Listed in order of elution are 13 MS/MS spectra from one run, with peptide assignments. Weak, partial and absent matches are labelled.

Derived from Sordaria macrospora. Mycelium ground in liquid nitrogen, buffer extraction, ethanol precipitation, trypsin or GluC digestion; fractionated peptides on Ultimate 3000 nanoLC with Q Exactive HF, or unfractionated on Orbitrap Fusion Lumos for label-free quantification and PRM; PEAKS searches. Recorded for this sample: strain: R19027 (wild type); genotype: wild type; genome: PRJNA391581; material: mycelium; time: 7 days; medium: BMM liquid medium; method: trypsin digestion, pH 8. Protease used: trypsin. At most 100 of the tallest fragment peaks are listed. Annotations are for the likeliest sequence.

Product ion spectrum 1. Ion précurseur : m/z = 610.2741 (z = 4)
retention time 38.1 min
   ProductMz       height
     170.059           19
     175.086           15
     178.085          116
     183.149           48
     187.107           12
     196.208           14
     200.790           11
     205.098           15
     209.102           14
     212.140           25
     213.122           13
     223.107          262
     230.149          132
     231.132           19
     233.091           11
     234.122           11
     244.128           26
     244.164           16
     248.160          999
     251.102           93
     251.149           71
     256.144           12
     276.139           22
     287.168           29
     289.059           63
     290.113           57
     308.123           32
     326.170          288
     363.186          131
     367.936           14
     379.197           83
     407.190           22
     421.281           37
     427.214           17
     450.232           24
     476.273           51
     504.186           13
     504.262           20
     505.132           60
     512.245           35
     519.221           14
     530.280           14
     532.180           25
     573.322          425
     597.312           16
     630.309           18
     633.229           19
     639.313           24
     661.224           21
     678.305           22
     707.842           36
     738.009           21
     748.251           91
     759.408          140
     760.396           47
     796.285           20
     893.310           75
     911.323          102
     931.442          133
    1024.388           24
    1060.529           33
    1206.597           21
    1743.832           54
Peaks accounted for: {"248.160": "y2", "363.186": "y3", "476.273": "y4", "573.322": "y5", "287.168": "y5 2+", "759.408": "y6", "931.442": "y8", "530.280": "y9 2+", "1206.597": "y10", "639.313": "y11 2+", "707.842": "y12 2+", "1743.832": "y15", "251.102": "b2", "308.123": "b3", "407.190": "b4", "796.285": "b7", "911.323": "b8", "1024.388": "b9", "230.149": "y2-H2O", "231.132": "y2-NH3", "630.309": "y11-H2O 2+", "233.091": "b2-H2O", "290.113": "b3-H2O", "893.310": "b8-H2O", "223.107": "a2", "379.197": "a4", "209.102": "int HA", "244.128": "int SGV", "251.149": "int LH", "276.139": "int M[+15.9949]K", "289.059": "int C[+47.9847]H", "326.170": "int PLD", "505.132": "int C[+47.9847]HTD"}
Top hit: YSGVC[+47.9847]HTDLHAM[+15.9949]KGDWPLDTK
Probability: 0.85
Close rivals: none of these [0.15]
Calculated mass: 2437.0678 Da | Share of listed intensity explained: 82% | Bonds covered: 16 of 20 | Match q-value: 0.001 | Protein's organism: Sordaria macrospora

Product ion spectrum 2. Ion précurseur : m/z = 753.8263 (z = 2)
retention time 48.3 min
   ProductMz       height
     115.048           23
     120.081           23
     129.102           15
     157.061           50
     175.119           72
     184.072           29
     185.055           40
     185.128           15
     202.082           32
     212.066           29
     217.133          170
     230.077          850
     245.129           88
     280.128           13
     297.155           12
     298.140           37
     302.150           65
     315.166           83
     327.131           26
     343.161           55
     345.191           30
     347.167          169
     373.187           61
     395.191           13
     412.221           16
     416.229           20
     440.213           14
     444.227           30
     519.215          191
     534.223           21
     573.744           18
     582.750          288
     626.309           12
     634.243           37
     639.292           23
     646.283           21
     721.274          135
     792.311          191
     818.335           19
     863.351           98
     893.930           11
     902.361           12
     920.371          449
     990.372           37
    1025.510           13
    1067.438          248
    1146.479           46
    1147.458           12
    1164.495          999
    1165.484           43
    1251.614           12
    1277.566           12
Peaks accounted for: {"175.119": "y1", "347.167": "y3", "519.215": "y5", "634.243": "y6", "721.274": "y7", "792.311": "y8", "863.351": "y9", "920.371": "y10", "1067.438": "y11", "534.223": "y11 2+", "1164.495": "y12", "582.750": "y12 2+", "1277.566": "y13", "639.292": "y13 2+", "230.077": "b2", "343.161": "b3", "440.213": "b4", "902.361": "y10-H2O", "1146.479": "y12-H2O", "1147.458": "y12-NH3", "573.744": "y12-H2O 2+", "212.066": "b2-H2O", "202.082": "a2", "315.166": "a3", "412.221": "a4", "217.133": "int PF-CO", "245.129": "int PF", "302.150": "int PFG", "373.187": "int PFGA", "444.227": "int PFGAA", "120.081": "Imm-F"}
Top hit: N[+0.9840]NIPFGAASDGDGDR
Probability: 0.50
Close rivals: NN[+0.9840]IPFGAASDGDGDR [0.50]
Protein's organism: Sordaria macrospora

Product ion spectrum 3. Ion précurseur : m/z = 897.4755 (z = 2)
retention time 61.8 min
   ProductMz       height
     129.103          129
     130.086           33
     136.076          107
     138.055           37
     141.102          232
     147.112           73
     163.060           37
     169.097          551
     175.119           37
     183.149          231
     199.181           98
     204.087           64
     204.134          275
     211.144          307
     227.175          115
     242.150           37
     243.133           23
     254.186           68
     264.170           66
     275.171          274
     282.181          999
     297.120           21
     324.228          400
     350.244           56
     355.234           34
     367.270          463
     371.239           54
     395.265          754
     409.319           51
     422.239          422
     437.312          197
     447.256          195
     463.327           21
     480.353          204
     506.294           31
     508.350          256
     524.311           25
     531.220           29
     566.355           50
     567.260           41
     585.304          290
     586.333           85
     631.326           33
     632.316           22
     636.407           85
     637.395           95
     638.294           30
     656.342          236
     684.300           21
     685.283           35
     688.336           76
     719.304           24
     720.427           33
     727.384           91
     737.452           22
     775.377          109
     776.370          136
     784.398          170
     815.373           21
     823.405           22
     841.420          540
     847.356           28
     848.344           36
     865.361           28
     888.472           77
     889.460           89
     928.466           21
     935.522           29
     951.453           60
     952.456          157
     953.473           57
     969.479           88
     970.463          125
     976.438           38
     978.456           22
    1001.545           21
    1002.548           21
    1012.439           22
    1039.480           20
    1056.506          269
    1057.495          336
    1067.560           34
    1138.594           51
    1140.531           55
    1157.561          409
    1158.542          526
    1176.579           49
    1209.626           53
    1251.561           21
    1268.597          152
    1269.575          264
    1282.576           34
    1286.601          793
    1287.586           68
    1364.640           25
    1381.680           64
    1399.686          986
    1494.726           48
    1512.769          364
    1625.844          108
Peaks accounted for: {"147.112": "y1", "204.134": "y2", "275.171": "y3", "422.239": "y4", "585.304": "y5", "656.342": "y6", "727.384": "y7", "784.398": "y8", "841.420": "y9", "970.463": "y10", "1057.495": "y11", "1158.542": "y12", "1286.601": "y13", "1399.686": "y14", "1512.769": "y15", "1625.844": "y16", "169.097": "b2", "282.181": "b3", "395.265": "b4", "508.350": "b5", "636.407": "b6", "737.452": "b7", "129.103": "y1-H2O", "130.086": "y1-NH3", "1039.480": "y11-H2O", "1140.531": "y12-H2O", "1268.597": "y13-H2O", "1269.575": "y13-NH3", "1381.680": "y14-H2O", "264.170": "b3-H2O", "720.427": "b7-NH3", "935.522": "b9-H2O", "141.102": "a2", "254.186": "a3", "367.270": "a4", "480.353": "a5", "888.472": "precursor-H2O 2+", "183.149": "int PI-CO", "199.181": "int II-CO", "211.144": "int PI", "227.175": "int II", "242.150": "int LQ", "324.228": "int PII", "355.234": "int ILQ", "437.312": "int PIIL", "136.076": "Imm-Y"}
Top hit: APIILQTSQ[+0.9840]GGAAYFAGK
Probability: 0.95
Calculated mass: 1792.9360 Da | Share of listed intensity explained: 78% | Bonds covered: 16 of 17 | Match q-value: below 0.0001 | Protein's organism: Sordaria macrospora

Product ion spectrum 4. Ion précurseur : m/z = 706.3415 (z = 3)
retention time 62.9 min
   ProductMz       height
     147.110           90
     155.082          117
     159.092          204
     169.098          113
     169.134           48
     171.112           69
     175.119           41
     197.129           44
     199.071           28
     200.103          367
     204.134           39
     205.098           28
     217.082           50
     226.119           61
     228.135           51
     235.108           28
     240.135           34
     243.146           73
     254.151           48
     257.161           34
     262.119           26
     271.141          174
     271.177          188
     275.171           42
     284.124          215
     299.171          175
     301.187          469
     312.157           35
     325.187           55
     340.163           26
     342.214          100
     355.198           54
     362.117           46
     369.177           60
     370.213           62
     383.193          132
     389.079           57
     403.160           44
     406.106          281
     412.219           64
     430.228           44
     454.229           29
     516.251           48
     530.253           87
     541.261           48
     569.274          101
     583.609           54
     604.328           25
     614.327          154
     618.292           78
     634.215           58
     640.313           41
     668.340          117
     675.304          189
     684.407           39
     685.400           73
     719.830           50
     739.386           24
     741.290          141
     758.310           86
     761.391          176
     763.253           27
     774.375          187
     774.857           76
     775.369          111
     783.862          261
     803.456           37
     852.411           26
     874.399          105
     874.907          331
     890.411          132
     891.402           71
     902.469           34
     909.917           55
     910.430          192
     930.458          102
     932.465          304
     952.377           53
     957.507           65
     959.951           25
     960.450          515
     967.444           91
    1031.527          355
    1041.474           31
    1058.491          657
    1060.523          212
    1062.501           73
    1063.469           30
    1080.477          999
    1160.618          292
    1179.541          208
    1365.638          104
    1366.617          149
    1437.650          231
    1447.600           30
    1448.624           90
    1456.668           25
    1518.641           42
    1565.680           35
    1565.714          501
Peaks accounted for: none made
Top hit: none found

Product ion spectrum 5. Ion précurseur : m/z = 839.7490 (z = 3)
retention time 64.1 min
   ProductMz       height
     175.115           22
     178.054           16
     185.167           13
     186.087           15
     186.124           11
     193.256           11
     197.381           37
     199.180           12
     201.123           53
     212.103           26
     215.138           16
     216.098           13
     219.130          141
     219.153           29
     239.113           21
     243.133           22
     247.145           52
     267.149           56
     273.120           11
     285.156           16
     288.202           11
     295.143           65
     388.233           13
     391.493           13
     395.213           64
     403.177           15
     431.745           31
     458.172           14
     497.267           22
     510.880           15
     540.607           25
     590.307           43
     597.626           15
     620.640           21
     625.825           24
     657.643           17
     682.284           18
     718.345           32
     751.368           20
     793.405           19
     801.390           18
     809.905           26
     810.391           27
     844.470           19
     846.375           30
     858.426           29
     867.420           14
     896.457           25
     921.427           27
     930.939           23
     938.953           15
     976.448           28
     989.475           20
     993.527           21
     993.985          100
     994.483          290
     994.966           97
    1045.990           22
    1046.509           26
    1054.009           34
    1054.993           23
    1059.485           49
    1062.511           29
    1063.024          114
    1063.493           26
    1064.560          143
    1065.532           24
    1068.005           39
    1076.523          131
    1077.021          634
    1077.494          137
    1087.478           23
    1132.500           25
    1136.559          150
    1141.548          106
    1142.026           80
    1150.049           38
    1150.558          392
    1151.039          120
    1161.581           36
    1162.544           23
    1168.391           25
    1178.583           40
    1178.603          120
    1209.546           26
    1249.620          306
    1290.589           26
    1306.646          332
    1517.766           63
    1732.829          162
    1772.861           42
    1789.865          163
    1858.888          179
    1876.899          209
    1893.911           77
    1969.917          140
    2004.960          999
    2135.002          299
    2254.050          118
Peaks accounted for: {"219.130": "y2", "239.113": "b2", "395.213": "b3", "388.233": "b7 2+", "431.745": "b8 2+", "993.527": "b9", "497.267": "b9 2+", "1064.560": "b10", "1178.603": "b11", "1517.766": "b15", "809.905": "b16 2+", "1789.865": "b18", "1876.899": "b19", "938.953": "b19 2+", "2004.960": "b20", "1076.523": "b21 2+", "1150.049": "b22 2+", "201.123": "y2-H2O", "844.470": "b8-H2O", "1161.581": "b11-NH3", "801.390": "b16-NH3 2+", "1858.888": "b19-H2O", "993.985": "b20-H2O 2+", "2135.002": "b21-NH3", "1068.005": "b21-NH3 2+", "1141.548": "b22-NH3 2+", "186.087": "int AN", "212.103": "int PN", "216.098": "int NT", "247.145": "int FV", "267.149": "int FF-CO", "273.120": "int TNG", "295.143": "int FF"}
Top hit: HTRPGLLSMANAGPNTNGSQFFVT
Probability: 0.99
Calculated mass: 2516.2230 Da | Share of listed intensity explained: 43% | Bonds covered: 14 of 23 | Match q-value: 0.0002 | Protein's organism: Sordaria macrospora | Peptide ends: one end was not made by the enzyme

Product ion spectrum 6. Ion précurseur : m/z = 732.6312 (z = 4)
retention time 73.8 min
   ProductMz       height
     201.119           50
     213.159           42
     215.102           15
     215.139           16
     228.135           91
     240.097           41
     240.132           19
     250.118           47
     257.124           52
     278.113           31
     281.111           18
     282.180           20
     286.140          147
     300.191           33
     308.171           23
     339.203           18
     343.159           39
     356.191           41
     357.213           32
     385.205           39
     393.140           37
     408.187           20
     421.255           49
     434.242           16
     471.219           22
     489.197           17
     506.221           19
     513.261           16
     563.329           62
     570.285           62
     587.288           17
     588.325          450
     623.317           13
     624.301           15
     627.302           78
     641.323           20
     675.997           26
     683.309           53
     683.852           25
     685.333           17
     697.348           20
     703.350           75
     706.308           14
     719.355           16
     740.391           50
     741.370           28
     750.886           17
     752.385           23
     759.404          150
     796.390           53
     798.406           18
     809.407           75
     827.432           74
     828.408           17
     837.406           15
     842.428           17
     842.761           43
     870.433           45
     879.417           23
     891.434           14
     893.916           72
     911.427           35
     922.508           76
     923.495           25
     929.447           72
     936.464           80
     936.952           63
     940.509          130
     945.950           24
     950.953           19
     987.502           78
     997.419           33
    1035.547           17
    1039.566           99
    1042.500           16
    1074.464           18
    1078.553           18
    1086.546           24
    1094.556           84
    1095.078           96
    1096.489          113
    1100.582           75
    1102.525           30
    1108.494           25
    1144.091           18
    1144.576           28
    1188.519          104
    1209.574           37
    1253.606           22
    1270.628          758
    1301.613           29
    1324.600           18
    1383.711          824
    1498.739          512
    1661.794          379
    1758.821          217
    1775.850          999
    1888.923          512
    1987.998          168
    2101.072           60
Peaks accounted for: {"588.325": "y4", "703.350": "y5", "1102.525": "y8", "587.288": "y9 2+", "1270.628": "y10", "1383.711": "y11", "1498.739": "y12", "1661.794": "y13", "1775.850": "y14", "1888.923": "y15", "1987.998": "y16", "2101.072": "y17", "1094.556": "y18 2+", "1144.091": "y19 2+", "286.140": "b3", "385.205": "b4", "513.261": "b5", "641.323": "b6", "740.391": "b7", "827.432": "b8", "940.509": "b9", "1039.566": "b10", "408.187": "y6-NH3 2+", "1253.606": "y10-NH3", "627.302": "y10-NH3 2+", "683.852": "y11-NH3 2+", "741.370": "y12-NH3 2+", "1758.821": "y14-NH3", "879.417": "y14-H2O 2+", "936.464": "y15-NH3 2+", "623.317": "b6-H2O", "624.301": "b6-NH3", "809.407": "b8-H2O", "922.508": "b9-H2O", "923.495": "b9-NH3", "357.213": "a4", "213.159": "int LV", "215.102": "int DV", "228.135": "int VQ", "250.118": "int NY-CO", "257.124": "int QQ", "278.113": "int NY", "282.180": "int LPA", "300.191": "int VSL", "343.159": "int DVQ", "356.191": "int VQQ", "393.140": "int NYD", "471.219": "int DVQQ", "506.221": "int INYD", "683.309": "int PANREN[+0.9840]"}
Top hit: GIDVQQVSLVINYDLPANREN[+0.9840]YIHR
Probability: 0.90
Close rivals: GIDVQQVSLVINYDLPAN[+0.9840]RENYIHR [0.05]
Calculated mass: 2926.4937 Da | Share of listed intensity explained: 78% | Bonds covered: 17 of 24 | Protein's organism: Sordaria macrospora

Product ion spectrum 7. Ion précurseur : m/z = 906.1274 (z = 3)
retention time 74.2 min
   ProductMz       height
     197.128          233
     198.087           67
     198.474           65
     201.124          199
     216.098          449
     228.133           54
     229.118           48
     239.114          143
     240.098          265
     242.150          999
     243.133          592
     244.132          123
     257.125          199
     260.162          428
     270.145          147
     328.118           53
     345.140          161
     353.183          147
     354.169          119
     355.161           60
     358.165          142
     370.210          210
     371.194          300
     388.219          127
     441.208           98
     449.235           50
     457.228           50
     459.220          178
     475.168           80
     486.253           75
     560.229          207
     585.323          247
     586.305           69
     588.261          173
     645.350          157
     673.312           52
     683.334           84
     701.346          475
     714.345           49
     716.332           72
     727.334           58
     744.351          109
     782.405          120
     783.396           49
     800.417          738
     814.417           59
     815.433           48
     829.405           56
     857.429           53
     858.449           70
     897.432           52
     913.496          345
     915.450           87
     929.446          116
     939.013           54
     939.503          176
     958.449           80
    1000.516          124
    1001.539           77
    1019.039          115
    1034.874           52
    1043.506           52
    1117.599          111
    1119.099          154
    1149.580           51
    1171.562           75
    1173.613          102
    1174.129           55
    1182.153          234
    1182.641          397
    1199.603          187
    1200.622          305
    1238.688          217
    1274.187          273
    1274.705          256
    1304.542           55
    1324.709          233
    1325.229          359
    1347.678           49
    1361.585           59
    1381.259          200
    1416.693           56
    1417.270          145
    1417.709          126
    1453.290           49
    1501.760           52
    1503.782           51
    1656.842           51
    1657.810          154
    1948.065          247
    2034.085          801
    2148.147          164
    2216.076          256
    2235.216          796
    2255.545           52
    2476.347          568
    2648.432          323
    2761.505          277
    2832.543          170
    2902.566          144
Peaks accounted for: {"260.162": "y2", "388.219": "y3", "216.098": "b2", "459.220": "b4", "588.261": "b5", "701.346": "b6", "800.417": "b7", "913.496": "b8", "586.305": "b11 2+", "1656.842": "b16", "2216.076": "b22", "242.150": "y2-H2O", "243.133": "y2-NH3", "370.210": "y3-H2O", "371.194": "y3-NH3", "1043.506": "y10-NH3", "1199.603": "y12-NH3", "198.087": "b2-H2O", "441.208": "b4-H2O", "683.334": "b6-H2O", "782.405": "b7-H2O", "783.396": "b7-NH3", "345.140": "int SAAD", "457.228": "int DELV", "486.253": "int KDEL"}
Top hit: SQKDELVLSGNSLEGVSQSAADIQQI
Probability: 0.90
Calculated mass: 2715.3563 Da | Share of listed intensity explained: 35% | Bonds covered: 11 of 25 | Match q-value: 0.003 | Protein's organism: Sordaria macrospora | Peptide ends: one end was not made by the enzyme

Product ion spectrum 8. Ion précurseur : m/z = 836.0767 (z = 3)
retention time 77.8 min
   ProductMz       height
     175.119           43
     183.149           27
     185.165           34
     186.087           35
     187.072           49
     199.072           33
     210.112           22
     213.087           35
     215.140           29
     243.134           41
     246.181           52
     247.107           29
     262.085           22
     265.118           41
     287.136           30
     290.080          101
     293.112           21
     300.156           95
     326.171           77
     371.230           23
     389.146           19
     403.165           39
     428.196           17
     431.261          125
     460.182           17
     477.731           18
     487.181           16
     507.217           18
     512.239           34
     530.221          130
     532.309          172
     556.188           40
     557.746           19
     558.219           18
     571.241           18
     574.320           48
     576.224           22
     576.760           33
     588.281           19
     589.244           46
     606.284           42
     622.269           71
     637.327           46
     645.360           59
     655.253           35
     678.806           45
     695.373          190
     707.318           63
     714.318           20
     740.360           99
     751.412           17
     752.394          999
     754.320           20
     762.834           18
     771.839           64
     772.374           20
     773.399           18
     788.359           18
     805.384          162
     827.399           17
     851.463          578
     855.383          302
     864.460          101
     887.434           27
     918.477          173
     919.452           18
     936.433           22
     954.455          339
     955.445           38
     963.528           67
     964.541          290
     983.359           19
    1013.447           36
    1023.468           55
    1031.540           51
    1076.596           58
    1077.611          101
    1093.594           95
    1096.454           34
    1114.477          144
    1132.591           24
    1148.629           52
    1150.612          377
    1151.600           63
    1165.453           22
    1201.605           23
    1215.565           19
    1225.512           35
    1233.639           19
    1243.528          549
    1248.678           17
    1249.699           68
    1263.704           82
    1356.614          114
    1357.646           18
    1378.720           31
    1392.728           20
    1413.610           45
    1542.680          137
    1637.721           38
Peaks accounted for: {"246.181": "y2", "431.261": "y4", "532.309": "y5", "695.373": "y6", "752.394": "y7", "851.463": "y8", "964.541": "y9", "1093.594": "y10", "1150.612": "y11", "1263.704": "y12", "1392.728": "y13", "530.221": "b5", "740.360": "b7", "855.383": "b8", "428.196": "b8 2+", "954.455": "b9", "477.731": "b9 2+", "1114.477": "b10", "557.746": "b10 2+", "1243.528": "b11", "622.269": "b11 2+", "1356.614": "b12", "678.806": "b12 2+", "1413.610": "b13", "707.318": "b13 2+", "1542.680": "b14", "771.839": "b14 2+", "1132.591": "y11-H2O", "936.433": "b9-H2O", "1225.512": "b11-H2O", "762.834": "b14-H2O 2+", "186.087": "int GQ", "187.072": "int GE", "213.087": "int DP", "215.140": "int EI-CO", "243.134": "int EI", "247.107": "int YT-H2O", "262.085": "int C[+57.0215]E-CO", "265.118": "int YT", "287.136": "int TGQ", "290.080": "int C[+57.0215]E", "300.156": "int EIG", "326.171": "int DPL", "389.146": "int VC[+57.0215]E", "403.165": "int C[+57.0215]EI", "714.318": "int PLDVC[+57.0215]E"}
Top hit: KGDNDPLDVC[+57.0215]EIGELVGYTGQVK
Probability: 0.99
Calculated mass: 2505.2057 Da | Share of listed intensity explained: 73% | Bonds covered: 15 of 22 | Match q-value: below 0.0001 | Protein's organism: Sordaria macrospora | Peptide ends: one end was not made by the enzyme

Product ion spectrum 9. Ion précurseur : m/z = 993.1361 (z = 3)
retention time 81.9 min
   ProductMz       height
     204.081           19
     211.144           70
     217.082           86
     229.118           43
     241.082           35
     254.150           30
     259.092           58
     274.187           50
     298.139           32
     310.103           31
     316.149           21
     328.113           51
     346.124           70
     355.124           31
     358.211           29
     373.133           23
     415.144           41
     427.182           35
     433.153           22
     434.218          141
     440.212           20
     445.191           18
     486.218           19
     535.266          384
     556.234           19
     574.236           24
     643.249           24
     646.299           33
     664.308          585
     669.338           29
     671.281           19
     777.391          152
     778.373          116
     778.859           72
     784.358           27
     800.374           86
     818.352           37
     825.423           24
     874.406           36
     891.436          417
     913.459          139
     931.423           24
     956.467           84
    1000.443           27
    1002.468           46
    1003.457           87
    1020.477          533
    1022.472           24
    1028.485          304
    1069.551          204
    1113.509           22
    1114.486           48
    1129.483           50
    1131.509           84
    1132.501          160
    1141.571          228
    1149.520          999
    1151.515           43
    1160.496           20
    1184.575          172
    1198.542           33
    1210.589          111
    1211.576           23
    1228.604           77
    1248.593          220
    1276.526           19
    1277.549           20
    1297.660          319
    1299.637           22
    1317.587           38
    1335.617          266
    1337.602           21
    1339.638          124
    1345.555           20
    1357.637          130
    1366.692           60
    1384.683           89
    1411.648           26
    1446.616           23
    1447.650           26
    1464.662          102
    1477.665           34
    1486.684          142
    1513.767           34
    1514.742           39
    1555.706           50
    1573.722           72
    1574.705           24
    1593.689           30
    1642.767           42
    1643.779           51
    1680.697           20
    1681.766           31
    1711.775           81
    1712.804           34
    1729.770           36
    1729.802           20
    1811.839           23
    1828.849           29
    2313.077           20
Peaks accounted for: {"274.187": "y2", "434.218": "y3", "535.266": "y4", "664.308": "y5", "777.391": "y6", "891.436": "y7", "1020.477": "y8", "1149.520": "y9", "1248.593": "y10", "1335.617": "y11", "1464.662": "y12", "254.150": "b3", "825.423": "b8", "956.467": "b9", "1069.551": "b10", "1184.575": "b11", "1297.660": "b12", "1384.683": "b13", "1642.767": "b15", "1729.802": "b16", "646.299": "y5-H2O", "874.406": "y7-NH3", "1002.468": "y8-H2O", "1003.457": "y8-NH3", "1131.509": "y9-H2O", "1132.501": "y9-NH3", "1366.692": "b13-H2O", "211.144": "int PL", "217.082": "int SE", "229.118": "int ID", "241.082": "int EE-H2O", "259.092": "int EE", "298.139": "int DLS-H2O", "316.149": "int DLS", "328.113": "int SEE-H2O", "346.124": "int SEE", "355.124": "int EEN-H2O", "358.211": "int PLF", "373.133": "int EEN", "433.153": "int SEES", "445.191": "int DLSE", "486.218": "int EENI", "669.338": "int PLFSSH", "1643.779": "b15 isotope"}
Top hit: GVPLFSSHMIDLSEESVEENIETC[+57.0215]VR
Probability: 0.99
Calculated mass: 2976.3845 Da | Share of listed intensity explained: 67% | Bonds covered: 18 of 25 | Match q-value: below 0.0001 | Protein's organism: Sordaria macrospora | Peptide ends: one end was not made by the enzyme

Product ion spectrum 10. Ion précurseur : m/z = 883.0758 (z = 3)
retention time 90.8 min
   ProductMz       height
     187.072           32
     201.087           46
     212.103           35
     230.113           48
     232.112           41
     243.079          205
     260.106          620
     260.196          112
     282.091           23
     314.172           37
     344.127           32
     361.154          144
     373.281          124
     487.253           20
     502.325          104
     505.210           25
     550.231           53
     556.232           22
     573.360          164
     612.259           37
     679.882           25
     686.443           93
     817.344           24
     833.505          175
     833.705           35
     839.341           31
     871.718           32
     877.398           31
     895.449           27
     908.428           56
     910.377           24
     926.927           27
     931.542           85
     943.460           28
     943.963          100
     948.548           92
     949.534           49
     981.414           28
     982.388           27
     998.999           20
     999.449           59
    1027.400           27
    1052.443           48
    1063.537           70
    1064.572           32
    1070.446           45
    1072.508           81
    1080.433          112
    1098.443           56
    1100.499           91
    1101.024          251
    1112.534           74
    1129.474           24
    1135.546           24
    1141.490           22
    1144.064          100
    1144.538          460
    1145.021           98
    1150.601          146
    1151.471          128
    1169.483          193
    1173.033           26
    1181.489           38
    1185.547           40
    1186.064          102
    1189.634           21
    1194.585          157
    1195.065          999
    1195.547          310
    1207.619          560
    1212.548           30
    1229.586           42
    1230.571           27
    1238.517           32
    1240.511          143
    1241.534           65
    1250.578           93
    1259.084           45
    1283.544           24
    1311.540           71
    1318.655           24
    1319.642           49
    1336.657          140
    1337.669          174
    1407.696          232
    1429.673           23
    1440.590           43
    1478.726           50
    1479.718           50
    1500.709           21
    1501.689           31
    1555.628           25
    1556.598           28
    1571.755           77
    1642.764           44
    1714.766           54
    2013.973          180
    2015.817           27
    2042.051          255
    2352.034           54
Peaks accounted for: none made
Top hit: unidentified

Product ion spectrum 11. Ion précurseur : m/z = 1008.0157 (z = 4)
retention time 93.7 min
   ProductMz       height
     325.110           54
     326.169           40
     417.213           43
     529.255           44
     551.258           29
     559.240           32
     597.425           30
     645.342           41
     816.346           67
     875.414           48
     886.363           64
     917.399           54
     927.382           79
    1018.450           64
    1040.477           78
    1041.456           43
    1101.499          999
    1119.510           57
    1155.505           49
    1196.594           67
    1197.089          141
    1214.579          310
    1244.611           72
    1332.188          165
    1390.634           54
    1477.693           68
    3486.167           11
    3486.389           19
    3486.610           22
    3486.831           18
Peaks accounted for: {"529.255": "y4", "917.399": "y8", "1018.450": "y9", "1119.510": "y10", "1477.693": "y14", "1196.594": "y22 2+", "326.169": "b3", "816.346": "b7", "1041.456": "b10", "1155.505": "b11", "1101.499": "y10-H2O", "551.258": "y10-H2O 2+", "1214.579": "y11-H2O", "1197.089": "y22 2+ isotope"}
Top hit: VEPIDDM[+15.9949]PAGNIVGLVGIDQFLLKSGTLTTSETAHNMK as its M+1 isotope
Probability: 0.90
Calculated mass: 4027.0282 Da | Share of listed intensity explained: 71% | Bonds covered: 10 of 37 | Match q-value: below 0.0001 | Protein's organism: Sordaria macrospora

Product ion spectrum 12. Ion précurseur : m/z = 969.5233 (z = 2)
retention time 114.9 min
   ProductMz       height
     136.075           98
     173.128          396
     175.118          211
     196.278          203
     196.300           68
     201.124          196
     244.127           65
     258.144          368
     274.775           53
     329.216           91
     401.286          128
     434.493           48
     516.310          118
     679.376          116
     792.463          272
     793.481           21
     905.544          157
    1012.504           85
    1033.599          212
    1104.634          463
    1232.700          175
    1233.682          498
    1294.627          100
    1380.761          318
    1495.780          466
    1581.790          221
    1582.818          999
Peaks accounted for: {"175.118": "y1", "401.286": "y3", "516.310": "y4", "679.376": "y5", "792.463": "y6", "905.544": "y7", "1033.599": "y8", "1104.634": "y9", "1233.682": "y10", "1380.761": "y11", "201.124": "b2", "258.144": "b3", "173.128": "a2", "244.127": "int GVS", "136.075": "Imm-Y"}
Top hit: SIGVSNFQ[+0.9840]AQLLYDLLR
Probability: 0.85
Close rivals: SIGVSN[+0.9840]FQAQLLYDLLR [0.10]
Calculated mass: 1937.0258 Da | Share of listed intensity explained: 59% | Bonds covered: 12 of 16 | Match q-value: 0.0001 | Protein's organism: Sordaria macrospora

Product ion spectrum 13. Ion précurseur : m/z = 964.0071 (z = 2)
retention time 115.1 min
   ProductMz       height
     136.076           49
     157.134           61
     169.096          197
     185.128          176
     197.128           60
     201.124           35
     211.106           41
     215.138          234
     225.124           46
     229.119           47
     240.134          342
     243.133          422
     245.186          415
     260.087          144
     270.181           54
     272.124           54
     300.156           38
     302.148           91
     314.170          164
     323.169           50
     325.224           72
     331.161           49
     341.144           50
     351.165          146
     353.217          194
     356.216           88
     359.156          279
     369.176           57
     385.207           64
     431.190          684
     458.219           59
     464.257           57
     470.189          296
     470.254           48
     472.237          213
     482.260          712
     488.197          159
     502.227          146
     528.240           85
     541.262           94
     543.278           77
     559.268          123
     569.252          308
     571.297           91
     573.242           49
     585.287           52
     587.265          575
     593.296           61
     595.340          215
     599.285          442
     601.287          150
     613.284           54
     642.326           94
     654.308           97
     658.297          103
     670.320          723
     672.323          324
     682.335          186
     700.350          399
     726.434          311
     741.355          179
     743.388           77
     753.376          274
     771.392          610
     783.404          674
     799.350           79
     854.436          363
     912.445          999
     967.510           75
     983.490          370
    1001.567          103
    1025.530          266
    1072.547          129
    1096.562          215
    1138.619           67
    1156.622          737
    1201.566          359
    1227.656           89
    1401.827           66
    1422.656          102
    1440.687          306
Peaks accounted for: {"245.186": "y2", "726.434": "y7", "1156.622": "y11", "1227.656": "y12", "229.119": "b2", "488.197": "b5", "587.265": "b6", "700.350": "b7", "771.392": "b8", "1072.547": "b11", "1201.566": "b12", "1440.687": "b15", "356.216": "y3-H2O", "1138.619": "y11-H2O", "211.106": "b2-H2O", "470.189": "b5-H2O", "569.252": "b6-H2O", "682.335": "b7-H2O", "753.376": "b8-H2O", "201.124": "a2", "559.268": "a6", "743.388": "a8", "240.134": "int PAA", "260.087": "int SDG", "270.181": "int GVI", "272.124": "int DGV", "302.148": "int PGF", "314.170": "int AIE", "353.217": "int PAAI", "359.156": "int VSDG", "369.176": "int EPAA", "385.207": "int DGVI", "431.190": "int PGFE", "482.260": "int PAAIE", "528.240": "int PGFEP", "595.340": "int PAAIEI", "599.285": "int PGFEPA"}
Top hit: EVSDGVIAPGFEPAAIEIL
Probability: 0.99
Calculated mass: 1925.9986 Da | Share of listed intensity explained: 55% | Bonds covered: 9 of 18 | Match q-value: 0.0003 | Protein's organism: Sordaria macrospora | Peptide ends: one end was not made by the enzyme